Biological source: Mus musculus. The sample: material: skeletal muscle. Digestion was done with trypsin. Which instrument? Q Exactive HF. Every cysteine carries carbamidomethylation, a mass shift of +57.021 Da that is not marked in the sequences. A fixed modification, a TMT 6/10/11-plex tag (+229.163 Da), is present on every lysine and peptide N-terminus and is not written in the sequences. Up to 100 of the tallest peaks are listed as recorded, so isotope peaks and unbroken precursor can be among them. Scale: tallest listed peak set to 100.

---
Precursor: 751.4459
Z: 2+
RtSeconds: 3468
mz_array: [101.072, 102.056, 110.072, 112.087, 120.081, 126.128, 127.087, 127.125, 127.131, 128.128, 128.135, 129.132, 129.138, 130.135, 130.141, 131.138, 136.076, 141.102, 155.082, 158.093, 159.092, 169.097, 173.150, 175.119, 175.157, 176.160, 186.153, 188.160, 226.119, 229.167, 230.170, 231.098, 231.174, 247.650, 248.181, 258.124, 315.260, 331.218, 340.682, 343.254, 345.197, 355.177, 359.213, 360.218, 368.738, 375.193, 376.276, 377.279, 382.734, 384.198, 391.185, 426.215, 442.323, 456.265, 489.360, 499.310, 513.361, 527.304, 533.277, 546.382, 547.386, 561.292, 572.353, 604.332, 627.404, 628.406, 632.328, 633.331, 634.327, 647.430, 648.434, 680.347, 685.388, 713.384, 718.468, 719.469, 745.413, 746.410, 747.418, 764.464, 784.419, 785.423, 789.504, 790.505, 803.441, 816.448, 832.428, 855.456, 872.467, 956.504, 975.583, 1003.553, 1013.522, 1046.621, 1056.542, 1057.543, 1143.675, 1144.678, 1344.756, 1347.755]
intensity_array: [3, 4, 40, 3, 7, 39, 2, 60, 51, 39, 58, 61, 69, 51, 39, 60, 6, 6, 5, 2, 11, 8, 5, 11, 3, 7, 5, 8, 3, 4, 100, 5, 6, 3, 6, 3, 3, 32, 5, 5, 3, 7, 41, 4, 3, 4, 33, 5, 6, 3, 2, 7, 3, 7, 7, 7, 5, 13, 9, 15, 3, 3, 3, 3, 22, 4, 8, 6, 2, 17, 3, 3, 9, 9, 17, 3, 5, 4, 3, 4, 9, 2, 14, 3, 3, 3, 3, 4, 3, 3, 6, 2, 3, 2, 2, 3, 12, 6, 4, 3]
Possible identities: {"EPAWAATGLK": 0.99}
Mods: only the fixed ones; Theoretical neutral mass: 1500.8706 Da; Backbone bonds with an ion: 9 of 9; Protein match: Striated muscle-specific serine/threonine-protein kinase (Speg, Q62407); Taxon: Mus musculus
Annotated peaks: y1 (376.28), y2 (489.36), y3 (546.38), y4 (647.43), y5 (718.47), y6 (789.50), y7 (975.58), y8 (1046.62), y9 (1143.68), b1 (359.21), b2 (456.27), b3 (527.30), b4 (713.38), b5 (784.42), b6 (855.46), b7 (956.50), b8 (1013.52), a1 (331.22), a3 (499.31), a4 (685.39), int(PAW) (355.18), int(PAWA) (426.22), imm E (102.06), imm W (159.09), cleaved tag (230.17), reporter (126.13), reporter (127.13), reporter (127.13), reporter (128.13), reporter (128.14), reporter (129.13), reporter (129.14), reporter (130.14), reporter (130.14), reporter (131.14), cleaved tag isotope (231.17), b1 isotope (360.22), y1 isotope (377.28), y3 isotope (547.39), y4 isotope (648.43), y5 isotope (719.47), b5 isotope (785.42), y6 isotope (790.51), y9 isotope (1144.68)